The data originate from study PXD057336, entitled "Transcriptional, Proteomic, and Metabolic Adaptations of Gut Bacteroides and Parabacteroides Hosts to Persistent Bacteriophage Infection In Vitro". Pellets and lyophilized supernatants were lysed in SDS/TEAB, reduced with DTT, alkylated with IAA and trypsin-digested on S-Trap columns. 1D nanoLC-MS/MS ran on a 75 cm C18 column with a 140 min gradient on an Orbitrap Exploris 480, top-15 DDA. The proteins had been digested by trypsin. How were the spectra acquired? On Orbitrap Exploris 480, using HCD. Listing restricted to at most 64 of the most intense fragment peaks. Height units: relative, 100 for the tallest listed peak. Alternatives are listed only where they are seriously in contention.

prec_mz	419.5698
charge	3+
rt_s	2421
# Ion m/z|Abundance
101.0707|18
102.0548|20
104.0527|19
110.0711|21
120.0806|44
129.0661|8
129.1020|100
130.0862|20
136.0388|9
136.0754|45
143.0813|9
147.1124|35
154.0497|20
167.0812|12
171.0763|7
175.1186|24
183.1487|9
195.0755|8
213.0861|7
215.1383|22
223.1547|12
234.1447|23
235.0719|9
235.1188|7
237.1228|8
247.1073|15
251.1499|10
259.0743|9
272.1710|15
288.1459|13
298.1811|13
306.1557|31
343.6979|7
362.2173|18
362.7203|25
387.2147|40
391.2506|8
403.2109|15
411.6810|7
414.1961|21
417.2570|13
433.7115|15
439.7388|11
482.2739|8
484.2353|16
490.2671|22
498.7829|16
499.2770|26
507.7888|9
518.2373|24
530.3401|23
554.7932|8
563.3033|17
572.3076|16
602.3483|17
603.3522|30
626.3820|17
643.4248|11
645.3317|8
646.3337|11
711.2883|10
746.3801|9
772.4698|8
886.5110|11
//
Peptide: LEQNEILNKR - very high
Modifications: none; Calculated monoisotopic mass: 1255.6884 Da; Cleavages seen: 8 of 9; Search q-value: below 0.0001; Observed mass: 1255.688 Da
Annotated peaks: 499.2770: y8-NH3²⁺; 175.1186: y1; 530.3401: y4; 215.1383: a2; 102.0548: imm(E); 101.0707: imm(Q); 563.3033: y9-H2O²⁺; 498.7829: y8-H2O²⁺; 572.3076: y9²⁺; 417.2570: y3; 886.5110: y7; 643.4248: y5; 507.7888: y8²⁺; 772.4698: y6